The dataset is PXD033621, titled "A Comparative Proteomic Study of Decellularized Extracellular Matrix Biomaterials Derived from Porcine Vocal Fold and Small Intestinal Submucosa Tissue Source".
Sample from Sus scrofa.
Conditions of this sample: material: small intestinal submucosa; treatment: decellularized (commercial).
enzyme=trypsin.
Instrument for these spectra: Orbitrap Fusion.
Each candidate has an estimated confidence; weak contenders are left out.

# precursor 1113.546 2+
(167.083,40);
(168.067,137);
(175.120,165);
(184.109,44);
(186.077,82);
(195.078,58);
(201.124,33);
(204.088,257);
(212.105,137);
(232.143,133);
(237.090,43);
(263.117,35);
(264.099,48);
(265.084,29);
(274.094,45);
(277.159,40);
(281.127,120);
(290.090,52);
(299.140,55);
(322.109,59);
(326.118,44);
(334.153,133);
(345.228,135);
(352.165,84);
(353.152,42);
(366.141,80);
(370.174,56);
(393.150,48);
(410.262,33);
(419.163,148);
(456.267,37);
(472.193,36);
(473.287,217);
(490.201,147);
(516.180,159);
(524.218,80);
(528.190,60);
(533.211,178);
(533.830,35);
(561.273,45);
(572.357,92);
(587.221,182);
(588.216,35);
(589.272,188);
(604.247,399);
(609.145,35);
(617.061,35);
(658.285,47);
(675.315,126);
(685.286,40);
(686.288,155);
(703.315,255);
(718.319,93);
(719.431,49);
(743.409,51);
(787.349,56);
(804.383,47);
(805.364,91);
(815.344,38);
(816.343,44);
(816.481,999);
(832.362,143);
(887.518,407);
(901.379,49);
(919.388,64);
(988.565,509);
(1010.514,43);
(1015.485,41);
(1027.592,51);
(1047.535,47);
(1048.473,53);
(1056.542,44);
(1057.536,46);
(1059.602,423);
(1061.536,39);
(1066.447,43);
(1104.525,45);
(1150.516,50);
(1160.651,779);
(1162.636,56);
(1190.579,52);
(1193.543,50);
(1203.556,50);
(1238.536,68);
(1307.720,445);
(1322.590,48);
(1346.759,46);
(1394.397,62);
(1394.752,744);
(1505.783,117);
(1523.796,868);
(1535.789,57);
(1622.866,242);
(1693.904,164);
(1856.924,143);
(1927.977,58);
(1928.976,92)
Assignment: NPSAM[+31.9898]AVESFTATAPFVQIGR, strong
Matched intensity: 77% | Precursor neutral mass: 2225.077 Da | Order not shown by the fragments: none
Labelled peaks: 175.120 is y1; 232.143 is y2; 345.228 is y3; 473.287 is y4; 572.357 is y5; 719.431 is y6; 816.481 is y7; 887.518 is y8; 988.565 is y9; 1059.602 is y10; 1160.651 is y11; 1307.720 is y12; 1394.752 is y13; 1523.796 is y14; 1622.866 is y15; 1693.904 is y16; 1856.924 is y17; 1927.977 is y18; 1056.542 is y20++; 212.105 is b2; 299.140 is b3; 370.174 is b4; 533.211 is b5; 604.247 is b6; 703.315 is b7; 832.362 is b8; 919.388 is b9; 1238.536 is b12; 1505.783 is y14-H2O; 1047.535 is y20-H2O++; 195.078 is b2-NH3; 281.127 is b3-H2O; 352.165 is b4-H2O; 353.152 is b4-NH3; 516.180 is b5-NH3; 587.221 is b6-NH3; 686.288 is b7-NH3; 901.379 is b9-H2O; 184.109 is a2; 675.315 is a7; 322.109 is int SAM[+31.9898]; 393.150 is int SAM[+31.9898]A; 419.163 is int PSAM[+31.9898]; 490.201 is int PSAM[+31.9898]A; 589.272 is int PSAM[+31.9898]AV; 1928.976 is y18 isotope